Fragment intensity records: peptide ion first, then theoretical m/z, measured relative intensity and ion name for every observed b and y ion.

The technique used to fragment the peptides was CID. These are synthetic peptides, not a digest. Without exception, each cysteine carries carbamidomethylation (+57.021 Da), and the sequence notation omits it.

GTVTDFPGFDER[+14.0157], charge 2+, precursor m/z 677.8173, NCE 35
318.177 6 y2
359.193 5 b4
433.204 4 y3
441.211 2 y7^2
474.219 9 b5
549.249 5 y9^2
580.273 3 y4
598.783 12 y10^2
621.288 43 b6
637.294 10 y5
649.307 4 y11^2
718.341 4 b7
734.347 100 y6
775.362 2 b8
881.415 40 y7
922.430 5 b9
996.442 19 y8
1037.457 5 b10
1097.490 22 y9
1166.500 2 b11
1196.558 1 y10

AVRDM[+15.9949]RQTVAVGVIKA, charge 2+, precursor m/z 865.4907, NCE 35
327.214 5 b3
331.234 1 y3
442.241 52 b4
487.324 5 y5
487.745 1 b8^2
572.798 1 b10^2
586.392 4 y6
589.276 1 b5
622.332 2 b11^2
644.874 4 y12^2
650.843 7 b12^2
657.429 6 y7
700.377 14 b13^2
702.387 2 y13^2
745.377 5 b6
756.919 21 b14^2
780.438 2 y14^2
820.967 100 b15^2
829.972 19 y15^2
857.545 11 y9
974.484 2 b8
985.604 5 y10
1141.705 2 y11
1144.589 2 b10
1243.658 4 b11
1288.741 43 y12
1403.767 4 y13

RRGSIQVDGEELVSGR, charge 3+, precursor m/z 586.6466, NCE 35
285.677 1 b5^2
319.172 4 y3
349.706 7 b6^2
399.241 4 b7^2
418.241 7 y4
456.754 100 b8^2
457.263 39 b4
485.265 4 b9^2
530.767 3 y10^2
531.325 13 y5
549.786 7 b10^2
570.347 4 b5
614.307 15 b11^2
660.367 11 y6
670.849 7 b12^2
698.406 2 b6
720.384 8 b13^2
763.900 3 b14^2
789.410 2 y7
792.410 5 b15^2
801.416 5 y15^2
846.432 54 y8
961.458 7 y9
1060.527 3 y10

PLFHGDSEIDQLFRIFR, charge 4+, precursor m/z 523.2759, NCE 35
175.119 4 y1
211.144 6 b2
248.139 10 b4^2
276.650 5 b5^2
296.190 2 y4^2
322.187 1 y2
327.199 2 y7^3
334.164 35 b6^2
358.213 5 b3
369.724 9 y5^2
377.680 8 b7^2
403.236 8 y9^3
426.266 13 y6^2
435.271 4 y3
442.201 21 b8^2
446.251 2 y10^3
475.261 5 y11^3
490.295 97 y7^2
495.271 27 b4
498.743 8 b9^2
513.604 47 y12^3
547.809 69 y8^2
552.293 2 b5
556.256 19 b10^2
578.297 34 y14^3
590.305 4 b15^3
604.351 100 y9^2
620.286 3 b11^2
627.320 60 y15^3
639.328 3 b16^3
665.015 67 y16^3
667.320 9 b6
668.872 20 y10^2
676.828 2 b12^2
712.388 50 y11^2
750.362 2 b13^2
754.352 3 b7
769.902 14 y12^2
798.412 44 y13^2
866.942 4 y14^2
883.394 14 b8
996.479 1 b9

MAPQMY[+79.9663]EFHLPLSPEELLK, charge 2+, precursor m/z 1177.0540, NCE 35
373.281 2 y3
502.324 2 y4
513.297 1 y9^2
559.237 1 b5
569.840 2 y10^2
631.366 3 y5
728.419 18 y6
802.266 1 b6
815.451 16 y7
861.875 2 b14^2
897.939 2 y14^2
928.535 1 y8
931.309 4 b7
963.460 7 y15^2
990.917 2 b16^2
1025.588 100 y9
1027.489 14 y16^2
1047.459 6 b17^2
1076.015 35 y17^2
1078.377 6 b8
1104.001 5 b18^2
1111.534 7 y18^2
1138.672 26 y10
1215.436 23 b9
1275.731 10 y11
1328.520 75 b10
1422.799 8 y12
1425.573 2 b11
1538.657 13 b12
1551.842 5 y13
1625.689 4 b13
1794.871 5 y14
1851.785 2 b15
1925.912 2 y15
1980.827 2 b16

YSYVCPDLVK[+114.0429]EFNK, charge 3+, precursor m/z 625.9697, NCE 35
251.103 17 b2
261.156 3 y2
390.206 5 y5^2
408.224 4 y3
414.166 6 b3
439.740 4 y6^2
496.282 10 y7^2
513.234 7 b4
537.267 11 y4
553.796 2 y8^2
602.322 22 y9^2
670.321 1 b10^2
673.265 10 b5
682.337 48 y10^2
731.872 34 y11^2
770.318 1 b6
779.405 20 y5
813.403 100 y12^2
856.919 33 y13^2
865.398 4 b13^2
878.473 7 y6
885.345 6 b7
991.557 2 y7
998.429 8 b8
1097.497 2 b9
1203.637 11 y9
1363.667 1 y10

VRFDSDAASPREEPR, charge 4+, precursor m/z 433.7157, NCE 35
175.119 8 y1
256.177 5 b2
259.640 2 b4^2
272.172 17 y2
290.819 8 y7^3
303.156 11 b5^2
314.498 5 y8^3
338.177 20 y9^3
343.683 2 y5^2
360.669 23 b6^2
376.520 17 y10^3
392.209 30 y6^2
396.188 28 b7^2
401.214 5 y3
401.535 3 b11^3
403.245 2 b3
405.530 11 y11^3
435.725 2 y7^2
443.872 9 y12^3
471.244 100 y8^2
475.222 6 b9^2
487.564 3 b13^3
492.895 6 y13^3
506.762 38 y9^2
518.272 8 b4
519.915 19 b14^3
523.749 2 b10^2
530.257 3 y4
544.929 11 y14^3
564.276 28 y10^2
601.799 9 b11^2
605.304 6 b5
607.792 6 y11^2
720.331 9 b6
791.368 2 b7